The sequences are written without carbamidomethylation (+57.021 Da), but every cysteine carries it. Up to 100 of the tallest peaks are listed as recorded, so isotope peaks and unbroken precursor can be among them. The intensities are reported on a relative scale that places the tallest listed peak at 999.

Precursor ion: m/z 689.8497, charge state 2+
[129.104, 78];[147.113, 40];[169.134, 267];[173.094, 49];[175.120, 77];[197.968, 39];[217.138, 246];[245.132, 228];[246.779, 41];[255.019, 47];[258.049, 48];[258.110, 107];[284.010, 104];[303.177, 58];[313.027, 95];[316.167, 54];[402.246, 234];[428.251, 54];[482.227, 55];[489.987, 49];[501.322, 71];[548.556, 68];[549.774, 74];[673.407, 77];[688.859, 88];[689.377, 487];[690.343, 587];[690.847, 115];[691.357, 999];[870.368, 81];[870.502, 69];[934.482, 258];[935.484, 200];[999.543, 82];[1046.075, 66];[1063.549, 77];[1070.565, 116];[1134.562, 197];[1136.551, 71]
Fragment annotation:
int(TA)	173.094
y1	175.120
a2	217.138
b2	245.132
int(AEG)	258.110
y2	303.177
b3	316.167
y3	402.246
y4	501.322
y6	673.407
y9	934.482
y9 isotope	935.484
y11-64	1070.565
y11	1134.562
Best hit: LMAEGGM[+15.9949]TAVVQR, 0.99
Chemical formula: C56H99N17O19S2 | Theoretical neutral mass: 1377.6745 Da | Cleavages seen: 8 of 12 | Protein match: Activating molecule in BECN1-regulated autophagy protein 1 (AMBRA1, Q9C0C7) | Residues: 1154-1166 | Species: Homo sapiens | Residues whose order the peaks leave open: L1-M2, G5-M7, T8-A9

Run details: In terms of species, the sample is from Homo sapiens. Proteins were cut into peptides with trypsin. Fragmentation used: HCD.